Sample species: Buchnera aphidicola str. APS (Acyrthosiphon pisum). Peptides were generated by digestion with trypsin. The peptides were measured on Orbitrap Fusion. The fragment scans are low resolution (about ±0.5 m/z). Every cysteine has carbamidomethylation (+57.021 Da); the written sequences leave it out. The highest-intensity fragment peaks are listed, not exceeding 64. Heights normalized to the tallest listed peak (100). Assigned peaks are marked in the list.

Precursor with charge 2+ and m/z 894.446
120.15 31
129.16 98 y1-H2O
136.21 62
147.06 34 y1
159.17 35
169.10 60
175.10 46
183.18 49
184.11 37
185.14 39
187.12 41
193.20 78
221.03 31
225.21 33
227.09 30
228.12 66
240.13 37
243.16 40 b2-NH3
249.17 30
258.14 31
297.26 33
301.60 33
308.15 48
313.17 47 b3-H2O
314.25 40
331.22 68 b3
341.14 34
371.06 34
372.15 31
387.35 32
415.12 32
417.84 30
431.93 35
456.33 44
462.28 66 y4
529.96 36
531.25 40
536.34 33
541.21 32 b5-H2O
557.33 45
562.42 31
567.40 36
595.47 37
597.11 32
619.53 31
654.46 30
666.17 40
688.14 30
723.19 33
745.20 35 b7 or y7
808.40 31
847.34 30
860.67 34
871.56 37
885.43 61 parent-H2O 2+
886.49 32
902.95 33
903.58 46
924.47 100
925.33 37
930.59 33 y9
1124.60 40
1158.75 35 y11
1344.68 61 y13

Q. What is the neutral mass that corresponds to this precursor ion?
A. Mass (neutral) 1786.877 Da, computed as (m/z − 1.00728) × 2.

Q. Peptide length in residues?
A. A total of 17 residues.

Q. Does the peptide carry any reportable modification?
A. Modifications to report: none.

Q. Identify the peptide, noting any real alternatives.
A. QMAIDADLNAGLIGEEK
How sure: firm

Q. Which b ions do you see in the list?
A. b3.

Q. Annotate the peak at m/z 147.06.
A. The peak at m/z 147.06 belongs to y1, i.e. the last residue (K), charge 1+.

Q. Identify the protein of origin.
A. Flagellar biosynthesis protein FlhA (flhA, P57335), residues 164 to 180.

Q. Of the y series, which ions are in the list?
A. y1, y4, y9, y11 and y13.